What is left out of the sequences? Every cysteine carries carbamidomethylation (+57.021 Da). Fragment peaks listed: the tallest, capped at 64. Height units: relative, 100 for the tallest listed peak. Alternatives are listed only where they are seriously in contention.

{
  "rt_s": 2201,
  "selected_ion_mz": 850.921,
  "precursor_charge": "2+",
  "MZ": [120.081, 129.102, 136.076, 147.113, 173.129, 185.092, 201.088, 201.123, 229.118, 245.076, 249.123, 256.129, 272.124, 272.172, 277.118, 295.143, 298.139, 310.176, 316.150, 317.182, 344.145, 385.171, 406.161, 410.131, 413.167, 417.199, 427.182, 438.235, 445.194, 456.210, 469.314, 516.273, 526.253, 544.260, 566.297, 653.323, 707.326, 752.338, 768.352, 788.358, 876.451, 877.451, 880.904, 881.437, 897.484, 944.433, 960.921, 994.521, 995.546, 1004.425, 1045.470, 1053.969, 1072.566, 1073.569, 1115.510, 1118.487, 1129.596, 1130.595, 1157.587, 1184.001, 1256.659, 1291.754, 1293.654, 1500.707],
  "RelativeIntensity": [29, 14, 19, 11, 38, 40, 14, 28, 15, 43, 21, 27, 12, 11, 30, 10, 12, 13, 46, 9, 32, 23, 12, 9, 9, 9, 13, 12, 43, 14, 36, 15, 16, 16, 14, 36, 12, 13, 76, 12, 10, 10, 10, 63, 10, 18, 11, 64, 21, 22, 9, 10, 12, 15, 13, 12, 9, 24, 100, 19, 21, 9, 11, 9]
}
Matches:
#1 SLDEVYLIDSGAQYK (99%)
Chemical formula: C76H117N17O27; Calculated mass: 1699.8305 Da; Backbone bonds with an ion: 12 of 14; Protein: Xaa-Pro aminopeptidase 1 (XPNPEP1, Q9NQW7); Location: 407-421; Organism: Homo sapiens; Residues whose order the peaks leave open: S1-L2, G11-A12
What each peak is: 147.113 is y1, 310.176 is y2, 438.235 is y3, 566.297 is y5, 653.323 is y6, 768.352 is y7, 881.437 is y8, 994.521 is y9, 1157.587 is y10, 1256.659 is y11, 1500.707 is y13, 201.123 is b2, 316.150 is b3, 445.194 is b4, 544.260 is b5, 707.326 is b6, 129.102 is y1-H2O, 298.139 is b3-H2O, 427.182 is b4-H2O, 526.253 is b5-H2O, 173.129 is a2, 417.199 is a4, 229.118 is int. LD, 245.076 is int. DE, 344.145 is int. DEV, 136.076 is imm Y

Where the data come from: Species: Homo sapiens. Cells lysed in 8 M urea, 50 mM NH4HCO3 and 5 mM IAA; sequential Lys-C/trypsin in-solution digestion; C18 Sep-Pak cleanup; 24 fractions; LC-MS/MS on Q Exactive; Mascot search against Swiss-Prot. Sample details: run type: fraction series; strain: Hep3B; material: cells; health: hepatocellular carcinoma; method: Q Exactive, data-dependent LC-MS/MS; fraction: fraction 1. The technique used to fragment the peptides was HCD.